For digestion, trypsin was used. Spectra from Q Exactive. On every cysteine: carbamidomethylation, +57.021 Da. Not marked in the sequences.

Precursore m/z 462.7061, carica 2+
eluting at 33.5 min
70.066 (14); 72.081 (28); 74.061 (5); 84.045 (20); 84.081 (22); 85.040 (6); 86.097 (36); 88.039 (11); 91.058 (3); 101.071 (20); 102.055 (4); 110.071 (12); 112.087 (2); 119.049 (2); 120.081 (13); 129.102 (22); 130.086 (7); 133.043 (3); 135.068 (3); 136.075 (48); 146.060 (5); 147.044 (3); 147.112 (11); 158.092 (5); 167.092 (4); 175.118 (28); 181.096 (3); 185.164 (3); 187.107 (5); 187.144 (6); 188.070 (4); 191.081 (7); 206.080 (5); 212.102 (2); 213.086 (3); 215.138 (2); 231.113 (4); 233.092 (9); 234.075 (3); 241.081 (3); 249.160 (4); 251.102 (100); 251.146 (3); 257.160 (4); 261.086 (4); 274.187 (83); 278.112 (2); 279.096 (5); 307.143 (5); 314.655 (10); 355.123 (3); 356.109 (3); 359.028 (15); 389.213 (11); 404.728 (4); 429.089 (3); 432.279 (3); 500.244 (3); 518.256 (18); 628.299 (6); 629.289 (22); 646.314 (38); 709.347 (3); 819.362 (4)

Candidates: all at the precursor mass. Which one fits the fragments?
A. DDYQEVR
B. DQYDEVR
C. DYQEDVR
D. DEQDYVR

C. Compare the matched b and y ions: 2 for A, 3 for B, 6 for C and 2 for D.

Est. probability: 99%
Peak identities: y1 = 175.118 | y2 = 274.187 | y3 = 389.213 | y4 = 518.256 | y5 = 646.314 | b2 = 279.096 | y1-NH3 = 158.092 | y2-NH3 = 257.160 | y4-H2O = 500.244 | y5-H2O = 628.299 | y5-NH3 = 629.289 | y5-H2O^2 = 314.655 | b2-H2O = 261.086 | a1 = 88.039 | a2 = 251.102 | immonium V = 72.081 | immonium E-H2O = 84.045 | immonium Q = 101.071 | immonium E = 102.055 | immonium R-NH3 = 112.087 | immonium Y = 136.075